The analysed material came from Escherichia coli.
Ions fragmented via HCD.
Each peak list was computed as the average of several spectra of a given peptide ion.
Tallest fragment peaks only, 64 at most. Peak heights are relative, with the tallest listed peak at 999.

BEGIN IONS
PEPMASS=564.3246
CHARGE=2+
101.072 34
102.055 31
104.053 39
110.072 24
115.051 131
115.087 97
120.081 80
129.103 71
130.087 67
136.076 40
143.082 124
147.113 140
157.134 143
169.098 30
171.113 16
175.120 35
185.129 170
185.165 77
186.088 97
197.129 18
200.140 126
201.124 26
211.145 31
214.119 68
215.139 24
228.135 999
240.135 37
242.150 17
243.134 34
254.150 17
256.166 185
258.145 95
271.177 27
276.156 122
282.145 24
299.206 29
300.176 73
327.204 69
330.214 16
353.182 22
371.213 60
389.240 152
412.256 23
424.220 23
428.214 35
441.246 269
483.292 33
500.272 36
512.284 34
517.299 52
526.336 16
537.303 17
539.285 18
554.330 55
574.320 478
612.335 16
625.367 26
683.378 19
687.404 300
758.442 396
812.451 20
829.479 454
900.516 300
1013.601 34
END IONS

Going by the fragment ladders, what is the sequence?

The neutral mass calculated from the precursor m/z 564.3246 and charge 2+ is 1126.635 Da.

y series | from C-terminus | start H2O + H+ (19.018):
y1 147.113: +128.095 = K
y2 276.156: +129.043 = E
y3 389.240: +113.084 = L/I
y4 517.299: +128.059 = Q
y5 574.320: +57.021 = G
y6 687.404: +113.084 = L/I
y7 758.442: +71.038 = A
y8 829.479: +71.037 = A
y9 900.516: +71.037 = A
y10 1013.601: +113.085 = L/I
Taking the last y ion from MH+ leaves 114.04 = a mass that would fit N, or G + G

The b-ion series, read from the N-terminus, with a start of 1.007 (one proton):
b? 115.051: +114.044 = a mass that would fit N, or G + G
b? 228.135: +113.084 = L/I
b? 441.246: +213.111 = perhaps G + R, or N + V (order unknown)
b? 554.330: +113.084 = L/I

So far the sequence reads <gap 114.044>LAAALGQLEK, with masses in place of the unread parts. Read L as L or I.

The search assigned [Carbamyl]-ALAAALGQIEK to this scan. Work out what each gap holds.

Gap 114.044 -> [Carbamyl]-A (114.043)
Calculated mass 1126.635 Da; observed 1126.635 Da.

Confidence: confident, 99%
Fragment matches: 147.113 y1 | 276.156 y2 | 389.240 y3 | 517.299 y4 | 574.320 y5 | 687.404 y6 | 758.442 y7 | 829.479 y8 | 900.516 y9 | 1013.601 y10 | 115.051 b1 | 228.135 b2 | 441.246 b5 | 554.330 b6 | 129.103 y1-H2O | 130.087 y1-NH3 | 258.145 y2-H2O | 500.272 y4-NH3 | 371.213 y7-NH3^2 | 812.451 y8-NH3 | 200.140 a2 | 271.177 a3 | 526.336 a6 | 115.087 int(AA-CO) | 143.082 int(AA) | 157.134 int(LA-CO) | 171.113 int(LG) | 185.129 int(LA) | 186.088 int(GQ) | 214.119 int(AAA) | 215.139 int(IE-CO) | 242.150 int(QI) | 243.134 int(IE) | 256.166 int(LAA) | 327.204 int(LAAA) | 412.256 int(LGQI) | 428.214 int(GQIE) | 101.072 Q immonium | 102.055 E immonium